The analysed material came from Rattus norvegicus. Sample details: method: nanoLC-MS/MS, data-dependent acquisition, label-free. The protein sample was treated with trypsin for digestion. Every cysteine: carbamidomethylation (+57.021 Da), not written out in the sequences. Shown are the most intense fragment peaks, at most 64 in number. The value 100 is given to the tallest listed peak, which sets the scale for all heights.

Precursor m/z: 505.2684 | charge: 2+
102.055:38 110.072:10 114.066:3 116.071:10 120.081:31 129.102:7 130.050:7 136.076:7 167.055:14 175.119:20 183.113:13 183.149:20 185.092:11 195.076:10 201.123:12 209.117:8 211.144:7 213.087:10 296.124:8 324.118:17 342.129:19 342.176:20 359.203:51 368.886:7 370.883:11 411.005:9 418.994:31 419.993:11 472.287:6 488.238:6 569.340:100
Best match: [Gln->pyro-Glu]-QTEVPIPSR 0.99
Formula: C44H72N12O15
Calculated monoisotopic mass: 1008.5240 Da
Mass error: -1.7 ppm
Share of listed intensity explained: 62%
Backbone bonds with an ion: 6 of 8
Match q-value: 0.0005
From protein: Meprin A subunit alpha (Mep1a, Q64230)
Protein positions: 604-612
Neutral mass: 1008.522 Da
Residues whose order the peaks leave open: Q1-T2, P7-S8
Annotation: 175.12 = y1 | 359.20 = y3 | 472.29 = y4 | 569.34 = y5 | 213.09 = b2 | 342.13 = b3 | 342.18 = y3-NH3 | 195.08 = b2-H2O | 324.12 = b3-H2O | 185.09 = a2 | 183.15 = int. PI-CO | 211.14 = int. PI | 102.06 = immonium E